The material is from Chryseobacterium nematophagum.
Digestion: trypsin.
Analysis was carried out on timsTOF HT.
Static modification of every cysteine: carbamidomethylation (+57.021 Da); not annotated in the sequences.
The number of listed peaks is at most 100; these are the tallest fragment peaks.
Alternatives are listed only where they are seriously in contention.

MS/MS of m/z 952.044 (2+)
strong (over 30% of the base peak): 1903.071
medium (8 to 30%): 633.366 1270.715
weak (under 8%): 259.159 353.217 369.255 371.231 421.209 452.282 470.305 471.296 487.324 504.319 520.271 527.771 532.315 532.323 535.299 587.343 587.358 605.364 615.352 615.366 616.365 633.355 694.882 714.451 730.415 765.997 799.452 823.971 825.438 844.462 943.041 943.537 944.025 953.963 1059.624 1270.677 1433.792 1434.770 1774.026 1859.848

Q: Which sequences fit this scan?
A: EKLVYPNPFTNILNIK
Probability correct: 99%

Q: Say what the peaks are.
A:
353.217  b3-18
371.231  b3
452.282  b4-18
470.305  b4
487.324  y4
504.319  internal-KLVY
587.343  y10^2+
605.364  a5
615.352  b5-18
633.366  b5
714.451  y6
730.415  b6
844.462  b7
943.041  prec-18^2+
943.537  prec-17^2+
1059.624  y9
1270.715  y11
1433.792  y12
1774.026  y15
1903.071  prec

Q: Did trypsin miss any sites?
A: The number of missed sites is 1: after K2.

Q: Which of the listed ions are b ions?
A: b3, b4, b5, b6 and b7.